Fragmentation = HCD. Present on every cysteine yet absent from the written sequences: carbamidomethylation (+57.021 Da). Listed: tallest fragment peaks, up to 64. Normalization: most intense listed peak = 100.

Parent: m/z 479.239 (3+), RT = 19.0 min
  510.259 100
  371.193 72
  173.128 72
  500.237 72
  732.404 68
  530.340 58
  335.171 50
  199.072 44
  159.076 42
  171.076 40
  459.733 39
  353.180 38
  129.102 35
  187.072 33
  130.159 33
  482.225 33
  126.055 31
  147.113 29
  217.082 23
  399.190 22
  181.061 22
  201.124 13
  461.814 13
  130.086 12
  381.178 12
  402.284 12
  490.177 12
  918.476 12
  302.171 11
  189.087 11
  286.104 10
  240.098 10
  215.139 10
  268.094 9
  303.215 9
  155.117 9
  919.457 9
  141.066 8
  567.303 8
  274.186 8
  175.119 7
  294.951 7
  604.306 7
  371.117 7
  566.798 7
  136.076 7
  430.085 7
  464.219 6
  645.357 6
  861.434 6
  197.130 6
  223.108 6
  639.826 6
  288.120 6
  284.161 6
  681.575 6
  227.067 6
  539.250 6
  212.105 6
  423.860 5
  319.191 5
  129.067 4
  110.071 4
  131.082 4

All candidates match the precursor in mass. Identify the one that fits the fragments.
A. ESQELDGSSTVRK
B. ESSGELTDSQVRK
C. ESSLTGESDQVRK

Final answer: C, ESSLTGESDQVRK.

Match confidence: 99%
Assignments:
  129.102 y1-H2O
  130.086 y1-NH3
  131.082 int. TG-CO
  141.066 int. TG-H2O
  147.113 y1
  159.076 int. TG
  173.128 int. SL-CO
  187.072 int. GE
  189.087 a2
  197.130 int. LT-H2O
  199.072 b2-H2O
  201.124 int. SL
  215.139 int. LT
  217.082 b2
  284.161 int. SLT-H2O
  286.104 b3-H2O
  288.120 int. TGE
  302.171 int. SLT
  303.215 y2
  399.190 b4-H2O
  402.284 y3
  459.733 y8^2
  500.237 b5-H2O
  510.259 y9^2
  530.340 y4
  566.798 y10^2
  567.303 y10^2+i
  645.357 y5
  732.404 y6
  861.434 y7
  918.476 y8